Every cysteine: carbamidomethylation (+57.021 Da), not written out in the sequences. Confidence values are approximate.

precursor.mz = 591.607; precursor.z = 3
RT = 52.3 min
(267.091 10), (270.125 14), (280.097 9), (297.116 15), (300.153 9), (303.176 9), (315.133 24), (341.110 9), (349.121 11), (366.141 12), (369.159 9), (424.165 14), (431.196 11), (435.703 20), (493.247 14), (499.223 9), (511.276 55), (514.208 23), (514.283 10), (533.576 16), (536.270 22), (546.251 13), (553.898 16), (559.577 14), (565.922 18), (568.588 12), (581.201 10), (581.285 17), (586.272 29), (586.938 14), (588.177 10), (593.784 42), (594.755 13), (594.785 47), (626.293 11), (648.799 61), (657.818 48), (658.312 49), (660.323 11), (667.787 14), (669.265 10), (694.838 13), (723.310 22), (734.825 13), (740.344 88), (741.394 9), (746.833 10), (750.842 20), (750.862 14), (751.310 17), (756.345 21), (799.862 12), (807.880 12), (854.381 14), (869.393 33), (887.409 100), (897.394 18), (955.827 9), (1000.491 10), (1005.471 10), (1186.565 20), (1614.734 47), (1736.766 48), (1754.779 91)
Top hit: GTNWQDAIFNN(+0.98)HAQR
Confidence: 0.95
Backbone bonds with an ion: 12 of 14 | Source protein: TonB-linked outer membrane protein, SusC/RagA family (SAMN05444388_101374, A0A1M5GE35) | Residues whose order the peaks leave open: G1-T2, H12-A13
Assigned peaks:
- y2+, 303.176
- y4+, 511.276
- y5+, 626.293
- y6+, 740.344
- y7+, 887.409
- y8+, 1000.491
- y9++, 536.270
- y10+, 1186.565
- y10++, 593.784
- y11++, 657.818
- y12++, 750.862
- y13+, 1614.734
- y13++, 807.880
- b14++, 799.862
- y6-NH3+, 723.310
- y7-NH3++, 435.703
- y11-H2O++, 648.799
- b8-NH3+, 869.393
- int DAI, 300.153
- int QDA, 315.133
- int FNN(+0.98)H, 514.208

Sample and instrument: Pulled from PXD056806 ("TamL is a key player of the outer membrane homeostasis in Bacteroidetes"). Origin (species): Flavobacterium johnsoniae. Sample conditions: medium: CYE medium. The proteins were cleaved with trypsin. Data acquired on timsTOF Pro.